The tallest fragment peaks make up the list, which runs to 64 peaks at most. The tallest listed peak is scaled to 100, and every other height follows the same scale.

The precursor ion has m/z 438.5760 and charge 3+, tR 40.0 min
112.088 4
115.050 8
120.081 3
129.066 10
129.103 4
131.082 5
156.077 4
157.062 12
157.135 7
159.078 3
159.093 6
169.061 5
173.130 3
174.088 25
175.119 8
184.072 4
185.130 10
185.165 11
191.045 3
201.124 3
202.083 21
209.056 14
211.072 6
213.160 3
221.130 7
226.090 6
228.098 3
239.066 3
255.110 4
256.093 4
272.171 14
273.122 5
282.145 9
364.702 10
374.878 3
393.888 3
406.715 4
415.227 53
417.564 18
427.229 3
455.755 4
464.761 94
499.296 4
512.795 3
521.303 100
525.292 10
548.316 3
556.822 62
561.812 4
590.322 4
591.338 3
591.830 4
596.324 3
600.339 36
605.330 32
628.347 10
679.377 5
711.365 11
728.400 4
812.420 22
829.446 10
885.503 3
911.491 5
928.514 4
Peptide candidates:
1. NSALVTWNRPR	99%
Modifications: none | Formula: C57H92N20O16 | Backbone bonds with an ion: 8 of 10 | Measured neutral mass: 1312.706 Da
Matched peaks: 175.119 -> y1, 272.171 -> y2, 728.400 -> y5, 364.702 -> y5^2+, 829.446 -> y6, 415.227 -> y6^2+, 928.514 -> y7, 464.761 -> y7^2+, 521.303 -> y8^2+, 556.822 -> y9^2+, 600.339 -> y10^2+, 202.083 -> b2, 273.122 -> b3, 525.292 -> y4-17, 711.365 -> y5-17, 812.420 -> y6-17, 406.715 -> y6-17^2+, 911.491 -> y7-17, 455.755 -> y7-18^2+, 512.795 -> y8-17^2+, 591.338 -> y10-18^2+, 591.830 -> y10-17^2+, 184.072 -> b2-18, 255.110 -> b3-18, 256.093 -> b3-17, 174.088 -> a2, 131.082 -> internal SA-28, 157.135 -> internal AL-28, 159.078 -> internal SA, 173.130 -> internal VT-28, 185.130 -> internal AL, 185.165 -> internal LV-28, 201.124 -> internal VT, 213.160 -> internal LV, 112.088 -> imm(R-17), 159.093 -> imm(W)

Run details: The study covers Anolis carolinensis and Pogona vitticeps. Conditions of this sample: material: back skin. Proteins were subjected to digestion with trypsin. MS/MS on Orbitrap Exploris 480, fragmentation by HCD.